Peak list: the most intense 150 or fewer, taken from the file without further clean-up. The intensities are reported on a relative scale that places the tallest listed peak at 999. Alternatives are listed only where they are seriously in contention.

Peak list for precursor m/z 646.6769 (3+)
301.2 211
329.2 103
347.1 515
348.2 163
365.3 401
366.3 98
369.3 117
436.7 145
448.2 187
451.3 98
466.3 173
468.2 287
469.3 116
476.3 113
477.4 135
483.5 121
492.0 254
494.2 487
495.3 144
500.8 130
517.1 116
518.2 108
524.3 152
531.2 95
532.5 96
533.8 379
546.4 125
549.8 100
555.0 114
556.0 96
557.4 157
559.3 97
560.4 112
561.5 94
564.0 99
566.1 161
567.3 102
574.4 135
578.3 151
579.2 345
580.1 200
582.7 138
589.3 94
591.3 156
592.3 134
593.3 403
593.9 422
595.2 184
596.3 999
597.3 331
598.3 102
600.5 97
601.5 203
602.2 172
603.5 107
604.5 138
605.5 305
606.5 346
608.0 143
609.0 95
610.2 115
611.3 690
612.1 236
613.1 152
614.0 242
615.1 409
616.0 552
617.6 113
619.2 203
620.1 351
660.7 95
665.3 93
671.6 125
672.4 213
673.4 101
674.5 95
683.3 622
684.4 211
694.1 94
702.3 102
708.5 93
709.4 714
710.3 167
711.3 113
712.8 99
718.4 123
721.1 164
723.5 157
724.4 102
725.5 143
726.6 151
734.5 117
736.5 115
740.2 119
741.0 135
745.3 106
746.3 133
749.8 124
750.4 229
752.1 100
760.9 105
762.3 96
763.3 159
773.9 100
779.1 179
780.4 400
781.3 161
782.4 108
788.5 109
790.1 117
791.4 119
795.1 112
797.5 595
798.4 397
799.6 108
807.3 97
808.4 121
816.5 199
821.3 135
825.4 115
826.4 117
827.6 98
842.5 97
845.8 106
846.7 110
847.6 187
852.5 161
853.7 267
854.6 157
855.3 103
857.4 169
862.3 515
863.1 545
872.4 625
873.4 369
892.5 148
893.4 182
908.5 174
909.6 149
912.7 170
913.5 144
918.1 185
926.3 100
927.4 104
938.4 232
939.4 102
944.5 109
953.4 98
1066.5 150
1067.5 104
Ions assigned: 468.2 y4, 469.3 y4 13C, 494.2 y12^3, 500.8 y8^2, 533.8 b9^2, 557.4 y9^2, 595.2 b5, 596.3 y5, 597.3 y5 13C, 608.0 y10^2, 615.1 b10^2, 709.4 y6, 710.3 y6 13C, 825.4 b7, 862.3 y14^2, 872.4 y7, 873.4 y7 13C, 938.4 b8, 939.4 b8 13C, 1066.5 b9, 1067.5 b9 13C
Interpretation: LTEDK[+8.0142]ETLQYLQQNAK[+8.0142]
ID confidence: 99%
Elemental formula: C71[13C]12H136N18[15N]4O30
Calculated mass: 1937.0077 Da
Source protein: Gamma-tubulin complex component 2 (TUBGCP2, Q9BSJ2)
Residues the ladder does not order: L1-T2, E3-D4, Q13-K16

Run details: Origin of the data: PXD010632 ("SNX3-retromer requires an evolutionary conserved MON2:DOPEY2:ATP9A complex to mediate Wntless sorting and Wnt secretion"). The sample originates from Homo sapiens. Peptides were generated by digestion with trypsin. MS2 spectra: CID, acquired on LTQ Orbitrap Velos. Low-resolution MS/MS; allow 0.5 m/z on fragment masses.